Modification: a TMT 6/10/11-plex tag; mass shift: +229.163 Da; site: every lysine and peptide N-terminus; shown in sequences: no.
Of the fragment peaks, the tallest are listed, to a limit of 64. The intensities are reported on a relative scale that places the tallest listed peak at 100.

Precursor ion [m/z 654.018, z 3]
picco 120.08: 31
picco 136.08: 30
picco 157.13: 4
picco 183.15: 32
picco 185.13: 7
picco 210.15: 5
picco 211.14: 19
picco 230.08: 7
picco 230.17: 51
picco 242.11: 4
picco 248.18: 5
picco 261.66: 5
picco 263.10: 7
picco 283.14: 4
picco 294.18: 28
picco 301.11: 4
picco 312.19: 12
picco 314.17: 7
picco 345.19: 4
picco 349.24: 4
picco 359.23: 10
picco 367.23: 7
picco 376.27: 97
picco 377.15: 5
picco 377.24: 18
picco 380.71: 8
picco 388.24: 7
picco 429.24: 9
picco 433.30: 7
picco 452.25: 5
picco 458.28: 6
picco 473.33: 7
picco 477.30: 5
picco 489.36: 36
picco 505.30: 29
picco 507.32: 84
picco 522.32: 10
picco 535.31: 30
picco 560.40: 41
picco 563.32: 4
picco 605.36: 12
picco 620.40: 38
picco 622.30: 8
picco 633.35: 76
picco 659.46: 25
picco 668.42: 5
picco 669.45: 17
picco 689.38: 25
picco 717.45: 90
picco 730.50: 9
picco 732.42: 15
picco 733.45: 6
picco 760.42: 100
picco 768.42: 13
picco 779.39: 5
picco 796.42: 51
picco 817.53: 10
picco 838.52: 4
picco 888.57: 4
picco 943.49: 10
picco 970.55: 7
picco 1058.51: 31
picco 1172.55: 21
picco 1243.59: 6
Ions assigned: 120.08 = Imm-F, 136.08 = Imm-Y, 183.15 = int. PL-CO, 211.14 = int. PL, 230.08 = int. DN, 230.17 = tag ion, 263.10 = int. FD, 301.11 = int. DNA, 349.24 = a1, 359.23 = y4 2+, 376.27 = y1, 377.15 = int. FDN, 377.24 = b1, 477.30 = a2, 505.30 = b2, 507.32 = y2, 605.36 = a3, 620.40 = y3, 633.35 = b3, 717.45 = y4, 768.42 = a4, 779.39 = b4-NH3, 796.42 = b4, 943.49 = b5, 1058.51 = b6, 1172.55 = b7, 1243.59 = b8
ID: FQQYFDNAPLMK
Certainty: high
Mods: only the fixed ones | Formula: C86[13C]8H140N18[15N]2O23S | Bond coverage: 11 of 11 | Protein: ATP-dependent RNA helicase DHX15 homolog (Dhx15, Q7K3M5) | Precursor neutral mass: 1959.032 Da | Stretches of unproven order: none

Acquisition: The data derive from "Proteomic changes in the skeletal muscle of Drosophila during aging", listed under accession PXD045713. The biological material was derived from Drosophila melanogaster. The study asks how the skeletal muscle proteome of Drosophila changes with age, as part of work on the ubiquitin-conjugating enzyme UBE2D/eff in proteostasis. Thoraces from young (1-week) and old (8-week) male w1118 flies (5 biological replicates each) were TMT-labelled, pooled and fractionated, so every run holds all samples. Sample conditions: run type: fraction series; strain: w1118; material: thorax (skeletal muscle), male; mixed conditions: age 1 week and 8 weeks; fraction: 7. Protein cleavage by trypsin. Spectra from Orbitrap Fusion, fragmentation method HCD.